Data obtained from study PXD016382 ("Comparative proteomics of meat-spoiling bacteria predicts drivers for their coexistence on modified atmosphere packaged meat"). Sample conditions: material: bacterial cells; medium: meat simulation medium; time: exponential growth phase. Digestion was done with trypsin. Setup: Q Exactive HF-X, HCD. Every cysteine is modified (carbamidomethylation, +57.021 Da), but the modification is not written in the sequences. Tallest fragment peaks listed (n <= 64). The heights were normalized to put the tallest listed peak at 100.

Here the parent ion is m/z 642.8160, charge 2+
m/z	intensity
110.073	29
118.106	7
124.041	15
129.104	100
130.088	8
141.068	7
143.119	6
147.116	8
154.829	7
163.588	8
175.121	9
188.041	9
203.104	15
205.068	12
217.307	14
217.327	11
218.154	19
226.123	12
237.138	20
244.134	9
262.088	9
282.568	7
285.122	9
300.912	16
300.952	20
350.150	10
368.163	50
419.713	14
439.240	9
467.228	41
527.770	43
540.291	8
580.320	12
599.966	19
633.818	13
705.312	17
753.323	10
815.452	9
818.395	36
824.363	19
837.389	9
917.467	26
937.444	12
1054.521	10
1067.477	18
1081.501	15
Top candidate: TEHVIEDQDKA (99%)
Mods: none
Formula: C53H85N15O22
Calculated monoisotopic mass: 1283.5994 Da
Matched intensity: 49%
Bond coverage: 6 of 10
Source protein: Pyruvate kinase (pyk, A0A1D2LXA8)
Precursor neutral mass: 1283.617 Da
Residues the ladder does not order: T1-E2, E6-D7, Q8-D9, K10-A11
Marked peaks:
m/z 110.073: immonium H
m/z 203.104: a(2)
m/z 218.154: y(2)
m/z 237.138: internal HV
m/z 244.134: internal DK
m/z 350.150: b(3)-18
m/z 368.163: b(3)
m/z 467.228: b(4)
m/z 527.770: y(9)^2
m/z 580.320: b(5)
m/z 633.818: precursor-18^2
m/z 705.312: y(6)
m/z 818.395: y(7)
m/z 824.363: b(7)
m/z 917.467: y(8)
m/z 1054.521: y(9)
m/z 1067.477: b(9)